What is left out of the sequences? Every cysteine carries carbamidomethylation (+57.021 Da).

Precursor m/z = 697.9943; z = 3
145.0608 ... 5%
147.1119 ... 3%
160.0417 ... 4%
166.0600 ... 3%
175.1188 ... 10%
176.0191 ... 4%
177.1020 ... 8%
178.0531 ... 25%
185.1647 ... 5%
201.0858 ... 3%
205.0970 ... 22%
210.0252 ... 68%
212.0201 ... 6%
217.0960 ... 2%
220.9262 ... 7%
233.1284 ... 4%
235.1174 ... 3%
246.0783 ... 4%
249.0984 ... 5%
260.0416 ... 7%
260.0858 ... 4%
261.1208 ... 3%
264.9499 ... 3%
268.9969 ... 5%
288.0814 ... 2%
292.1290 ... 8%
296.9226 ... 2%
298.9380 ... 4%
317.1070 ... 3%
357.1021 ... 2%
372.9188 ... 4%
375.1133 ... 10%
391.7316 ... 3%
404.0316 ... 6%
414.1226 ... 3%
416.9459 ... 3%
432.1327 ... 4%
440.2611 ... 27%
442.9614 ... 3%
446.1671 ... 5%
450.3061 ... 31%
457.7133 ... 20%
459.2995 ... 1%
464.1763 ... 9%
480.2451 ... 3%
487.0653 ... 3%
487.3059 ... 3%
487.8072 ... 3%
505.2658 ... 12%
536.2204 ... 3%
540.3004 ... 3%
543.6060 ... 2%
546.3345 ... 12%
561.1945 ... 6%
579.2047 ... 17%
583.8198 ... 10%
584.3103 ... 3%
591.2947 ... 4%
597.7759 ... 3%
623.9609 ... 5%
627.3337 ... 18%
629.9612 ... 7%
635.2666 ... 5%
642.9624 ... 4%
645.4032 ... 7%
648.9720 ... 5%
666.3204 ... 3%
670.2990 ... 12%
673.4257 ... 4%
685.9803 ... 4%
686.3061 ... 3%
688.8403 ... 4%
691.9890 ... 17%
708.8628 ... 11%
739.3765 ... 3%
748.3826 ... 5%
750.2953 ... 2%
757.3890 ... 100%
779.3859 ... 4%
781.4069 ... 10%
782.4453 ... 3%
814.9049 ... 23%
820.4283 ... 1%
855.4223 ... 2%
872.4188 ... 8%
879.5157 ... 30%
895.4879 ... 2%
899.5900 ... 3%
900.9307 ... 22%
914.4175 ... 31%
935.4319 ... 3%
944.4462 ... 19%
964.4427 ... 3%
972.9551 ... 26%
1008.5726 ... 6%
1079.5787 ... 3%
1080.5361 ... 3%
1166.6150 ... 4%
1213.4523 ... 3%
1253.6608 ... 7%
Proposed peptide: FGSGDDPYSSAEPHVSGVKR
Assignment confidence: very high
Runners-up: n/a
Modified residues: none; Formula: C90H134N26O32; Calculated mass: 2090.9657 Da; Precursor mass error: -2.2 ppm; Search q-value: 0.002; Precursor neutral mass: 2090.961 Da
Peak assignments: 145.0608 internal GS; 175.1188 y1; 177.1020 a2; 201.0858 internal AE; 205.0970 b2; 233.1284 internal PY-28; 235.1174 internal PH; 260.0858 internal SGD; 261.1208 internal PY; 288.0814 internal GDD; 292.1290 b3; 317.1070 internal GSGD; 375.1133 internal SGDD; 391.7316 y7^2+; 440.2611 y8^2+; 446.1671 b5-18; 459.2995 y4; 464.1763 b5; 540.3004 y10^2+; 546.3345 y5; 561.1945 b6-18; 579.2047 b6; 583.8198 y11^2+; 627.3337 y12^2+; 629.9612 y18^3+; 635.2666 internal PYSSAE; 645.4032 y6; 648.9720 y19^3+; 691.9890 precursor-18^3+; 708.8628 y13^2+; 748.3826 y14-18^2+; 757.3890 y14^2+; 814.9049 y15^2+; 872.4188 y16^2+; 879.5157 y8; 900.9307 y17^2+; 935.4319 y18-18^2+; 944.4462 y18^2+; 964.4427 y19-17^2+; 972.9551 y19^2+; 1166.6150 y11; 1213.4523 b12; 1253.6608 y12

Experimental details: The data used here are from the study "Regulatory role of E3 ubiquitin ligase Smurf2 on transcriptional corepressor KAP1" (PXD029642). The origin of the sample is Homo sapiens. Sample details: strain: HEK293T; material: cells; genotype: FLAG-KAP1 overexpression. Digestion enzyme: trypsin. The measurements used Q Exactive as the mass spectrometer and HCD for fragmentation.